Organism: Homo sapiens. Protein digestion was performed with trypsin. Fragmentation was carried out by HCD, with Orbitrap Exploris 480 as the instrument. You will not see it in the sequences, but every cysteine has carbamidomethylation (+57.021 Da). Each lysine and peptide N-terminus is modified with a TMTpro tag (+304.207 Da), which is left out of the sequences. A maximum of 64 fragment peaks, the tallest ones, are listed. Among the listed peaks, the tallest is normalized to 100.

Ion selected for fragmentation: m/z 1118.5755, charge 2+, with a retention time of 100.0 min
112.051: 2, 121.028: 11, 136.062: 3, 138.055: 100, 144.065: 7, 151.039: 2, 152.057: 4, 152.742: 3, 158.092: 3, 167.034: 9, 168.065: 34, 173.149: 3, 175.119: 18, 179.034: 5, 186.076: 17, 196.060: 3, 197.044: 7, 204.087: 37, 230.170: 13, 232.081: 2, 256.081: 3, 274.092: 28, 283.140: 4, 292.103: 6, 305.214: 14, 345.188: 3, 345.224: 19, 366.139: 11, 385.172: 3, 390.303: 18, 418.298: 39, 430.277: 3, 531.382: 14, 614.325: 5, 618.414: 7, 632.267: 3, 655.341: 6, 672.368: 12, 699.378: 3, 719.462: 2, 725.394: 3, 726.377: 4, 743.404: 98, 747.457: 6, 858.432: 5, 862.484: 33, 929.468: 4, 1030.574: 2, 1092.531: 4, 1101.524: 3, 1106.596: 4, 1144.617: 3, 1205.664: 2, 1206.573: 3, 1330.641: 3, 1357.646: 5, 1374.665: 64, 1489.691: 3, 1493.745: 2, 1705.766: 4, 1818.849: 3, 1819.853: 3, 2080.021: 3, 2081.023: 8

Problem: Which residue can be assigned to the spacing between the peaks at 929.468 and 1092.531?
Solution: Observed difference: 163.063. Matching residue: tyrosine (Y). Residue mass: 163.063.

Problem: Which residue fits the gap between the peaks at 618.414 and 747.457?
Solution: Observed difference: 129.043. Matching residue: glutamate (E). Residue mass: 129.043.

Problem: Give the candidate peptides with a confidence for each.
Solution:
- LLSEDPANYADAPTEGIR (near certain, 99%)

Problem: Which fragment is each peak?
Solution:
- y7, 743.404
- y13, 1374.665
- b1, 418.298
- b5, 862.484
- y3, 345.224
- a1, 390.303
- y1, 175.119
- b2, 531.382
- intact tag, 305.214
- y6, 672.368
- b3, 618.414
- b4, 747.457
- y6-NH3, 655.341
- y8, 858.432
- y13-NH3, 1357.646
- y10, 1092.531
- y7-NH3, 726.377
- y9, 929.468
- internal PAN, 283.140
- y16, 1705.766
- y17+i, 1819.853
- internal PANYAD, 632.267
- y1-NH3, 158.092
- y14, 1489.691
- internal DAPT, 385.172
- y11, 1206.573
- y7-H2O, 725.394
- b8, 1144.617
- y17, 1818.849
- b11, 1493.745
- b7, 1030.574
- a4, 719.462

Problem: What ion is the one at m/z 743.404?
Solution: At m/z 743.404 the ion is y7, which denotes the last 7 residues (APTEGIR), charge 1+.

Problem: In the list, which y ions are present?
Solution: y1, y3, y6, y7, y8, y9, y10, y11, y13, y14, y16 and y17.

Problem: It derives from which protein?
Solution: 5-oxoprolinase (OPLAH, O14841), residues 35 to 52.